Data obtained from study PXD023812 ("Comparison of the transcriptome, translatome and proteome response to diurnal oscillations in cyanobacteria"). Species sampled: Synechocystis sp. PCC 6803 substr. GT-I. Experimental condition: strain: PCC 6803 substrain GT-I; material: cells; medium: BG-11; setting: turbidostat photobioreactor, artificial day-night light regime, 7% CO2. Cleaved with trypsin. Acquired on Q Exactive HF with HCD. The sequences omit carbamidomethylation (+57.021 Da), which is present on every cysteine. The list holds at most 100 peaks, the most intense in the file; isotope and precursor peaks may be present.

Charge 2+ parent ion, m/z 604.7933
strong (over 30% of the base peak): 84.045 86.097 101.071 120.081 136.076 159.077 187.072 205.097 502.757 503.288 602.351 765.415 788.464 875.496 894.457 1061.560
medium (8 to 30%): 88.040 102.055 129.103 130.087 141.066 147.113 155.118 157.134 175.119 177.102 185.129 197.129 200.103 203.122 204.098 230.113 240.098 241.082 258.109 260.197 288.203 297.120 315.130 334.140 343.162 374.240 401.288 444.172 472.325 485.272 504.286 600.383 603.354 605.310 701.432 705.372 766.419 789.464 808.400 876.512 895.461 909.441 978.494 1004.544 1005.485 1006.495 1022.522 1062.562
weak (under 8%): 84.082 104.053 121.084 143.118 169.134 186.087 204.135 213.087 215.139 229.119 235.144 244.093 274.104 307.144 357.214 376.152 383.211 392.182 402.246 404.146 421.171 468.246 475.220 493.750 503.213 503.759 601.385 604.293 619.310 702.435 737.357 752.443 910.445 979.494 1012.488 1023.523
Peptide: DAQEYVENLK (prob. 0.99)
Modified residues: none
Share of listed intensity explained: 57%
Cleavages seen: 8 of 9
Protein match: Probable guanosine-3',5'-bis(diphosphate) 3'-pyrophosphohydrolase (spoT, P74007)
Residues: 406-415
Taxon: Synechocystis sp.
Precursor neutral mass: 1207.572 Da
Peaks accounted for:
| m/z | ion |
|---|---|
| 84.045 | E-H2O immonium |
| 84.082 | K-NH3 immonium |
| 86.097 | L/I immonium |
| 88.040 | a1 |
| 101.071 | Q immonium |
| 102.055 | E immonium |
| 129.103 | y1-H2O |
| 130.087 | y1-NH3 |
| 136.076 | Y immonium |
| 147.113 | y1 |
| 159.077 | a2 |
| 187.072 | b2 |
| 200.103 | AQ internal |
| 229.119 | VE internal |
| 230.113 | QE-CO internal |
| 240.098 | QE-H2O internal |
| 244.093 | EN internal |
| 258.109 | QE internal |
| 260.197 | y2 |
| 297.120 | b3-H2O |
| 315.130 | b3 |
| 343.162 | VEN internal |
| 357.214 | y3-NH3 |
| 374.240 | y3 |
| 383.211 | y6(2+) |
| 392.182 | EYV internal |
| 421.171 | QEY internal |
| 444.172 | b4 |
| 485.272 | y4-H2O |
| 502.757 | y8-H2O(2+) |
| 503.288 | y4 |
| 602.351 | y5 |
| 603.354 | y5 13C |
| 765.415 | y6 |
| 766.419 | y6 13C |
| 894.457 | y7 |
| 895.461 | y7 13C |
| 1005.485 | y8-NH3 |
| 1006.495 | y8-NH3 13C |
| 1022.522 | y8 |
| 1023.523 | y8 13C |